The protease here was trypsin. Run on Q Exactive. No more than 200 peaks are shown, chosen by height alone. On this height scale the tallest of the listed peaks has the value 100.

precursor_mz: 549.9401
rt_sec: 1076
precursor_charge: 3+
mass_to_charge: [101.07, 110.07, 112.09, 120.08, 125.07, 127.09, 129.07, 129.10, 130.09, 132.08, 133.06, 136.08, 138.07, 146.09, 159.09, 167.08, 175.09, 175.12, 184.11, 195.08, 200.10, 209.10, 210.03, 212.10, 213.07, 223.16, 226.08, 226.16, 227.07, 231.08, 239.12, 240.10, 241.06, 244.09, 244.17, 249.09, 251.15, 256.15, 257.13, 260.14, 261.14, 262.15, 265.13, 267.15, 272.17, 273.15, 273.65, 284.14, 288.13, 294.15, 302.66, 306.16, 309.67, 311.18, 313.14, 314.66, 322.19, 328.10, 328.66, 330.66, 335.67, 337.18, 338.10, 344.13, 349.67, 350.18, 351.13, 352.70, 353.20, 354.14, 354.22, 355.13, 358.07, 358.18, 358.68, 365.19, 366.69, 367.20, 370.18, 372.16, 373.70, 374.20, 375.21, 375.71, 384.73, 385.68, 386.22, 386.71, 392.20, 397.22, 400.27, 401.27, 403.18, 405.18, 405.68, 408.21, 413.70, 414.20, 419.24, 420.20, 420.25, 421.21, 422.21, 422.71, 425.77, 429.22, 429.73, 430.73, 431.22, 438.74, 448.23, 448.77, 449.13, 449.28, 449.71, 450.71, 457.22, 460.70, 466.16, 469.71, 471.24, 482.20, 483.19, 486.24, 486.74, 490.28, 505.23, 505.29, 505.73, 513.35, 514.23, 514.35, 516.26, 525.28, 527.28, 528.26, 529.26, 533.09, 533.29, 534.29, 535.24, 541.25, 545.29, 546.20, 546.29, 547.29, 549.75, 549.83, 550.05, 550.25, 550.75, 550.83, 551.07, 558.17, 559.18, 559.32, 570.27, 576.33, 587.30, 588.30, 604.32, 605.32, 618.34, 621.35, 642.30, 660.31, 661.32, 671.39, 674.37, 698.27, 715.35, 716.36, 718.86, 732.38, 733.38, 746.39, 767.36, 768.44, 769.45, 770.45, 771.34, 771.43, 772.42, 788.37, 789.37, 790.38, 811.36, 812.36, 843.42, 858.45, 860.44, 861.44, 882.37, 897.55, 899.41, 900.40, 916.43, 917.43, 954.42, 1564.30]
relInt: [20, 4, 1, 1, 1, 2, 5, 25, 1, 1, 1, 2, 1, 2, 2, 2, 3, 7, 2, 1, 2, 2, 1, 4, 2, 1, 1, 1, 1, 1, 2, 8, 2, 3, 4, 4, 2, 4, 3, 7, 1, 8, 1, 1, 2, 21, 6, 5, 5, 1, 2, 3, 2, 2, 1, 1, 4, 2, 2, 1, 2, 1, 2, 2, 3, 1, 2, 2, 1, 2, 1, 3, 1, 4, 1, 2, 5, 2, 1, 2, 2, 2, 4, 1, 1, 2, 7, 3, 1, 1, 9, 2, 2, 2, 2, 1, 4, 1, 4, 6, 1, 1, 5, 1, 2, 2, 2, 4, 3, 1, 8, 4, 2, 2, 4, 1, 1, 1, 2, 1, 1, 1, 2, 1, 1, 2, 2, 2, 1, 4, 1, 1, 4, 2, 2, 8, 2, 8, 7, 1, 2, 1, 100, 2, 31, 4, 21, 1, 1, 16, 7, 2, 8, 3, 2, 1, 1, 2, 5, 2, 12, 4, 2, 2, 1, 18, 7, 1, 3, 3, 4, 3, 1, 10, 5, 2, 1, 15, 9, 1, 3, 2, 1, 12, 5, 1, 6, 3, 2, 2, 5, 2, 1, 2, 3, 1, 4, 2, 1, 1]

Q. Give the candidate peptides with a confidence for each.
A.
1. NPAHLAQQQDPWSR | very high

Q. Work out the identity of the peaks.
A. 545.29 y4, 546.29 y4 M+1, 273.15 y4++, 101.07 immonium Q, 660.31 y5, 604.32 b6, 788.37 y6, 732.38 b7, 262.15 y2, 448.23 y3, 528.26 y4-NH3, 661.32 y5 M+1, 533.29 b5, 175.12 y1, 273.65 y4++ M+1, 420.20 b4, 284.14 internal-PW, 860.44 b8, 789.37 y6 M+1, 587.30 b6-NH3, 366.69 b7++, 733.38 b7 M+1, 422.21 b8-NH3++, 430.73 b8++, 547.29 y4 M+2, 419.24 internal-PAHL, 715.35 b7-NH3, 322.19 internal-AHL, 449.71 y7-H2O++, 916.43 y7, 605.32 b6 M+1, 110.07 immonium H, 516.26 b5-NH3, 358.18 b7-NH3++, 256.15 internal-PW-CO, 212.10 b2, 244.09 internal-QD, 899.41 y7-NH3, 257.13 internal-QQ, 306.16 internal-PAH, 618.34 internal-PAHLAQ, 917.43 y7 M+1, 490.28 internal-PAHLA, 302.66 b6++, 159.09 immonium W, 184.11 a2, 588.30 b6-NH3 M+1, 251.15 internal-HL, 200.10 internal-AQ, 505.29 a5, 529.26 y4-NH3 M+1, 576.33 a6, 367.20 b7++ M+1, 403.18 b4-NH3, 209.10 internal-AH, 385.68 y6-H2O++, 372.16 internal-QQD, 358.68 b7-NH3++ M+1, 790.38 y6 M+2, 330.66 y5++, 534.29 b5 M+1, 112.09 immonium R-NH3, 514.23 y8-NH3++, 223.16 internal-HL-CO, 392.20 a4, 642.30 y5-H2O, 195.08 b2-NH3, 420.25 internal-PAHL M+1, 265.13 b3-H2O, 294.15 b6-NH3++, 718.86 y12++, 267.15 b5++, 486.24 b9-NH3++, 422.71 b8-NH3++ M+1

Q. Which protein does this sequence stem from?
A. Cilia- and flagella-associated protein 276 (Cfap276, Q9DAD0), residues 33 to 46.

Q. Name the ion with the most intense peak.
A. For m/z 545.29, the assignment is y4: the last 4 residues (PWSR), charge 1+.

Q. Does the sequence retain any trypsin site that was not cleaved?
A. Count: 0.

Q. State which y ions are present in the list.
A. y1, y2, y3, y4, y5, y6, y7 and y12.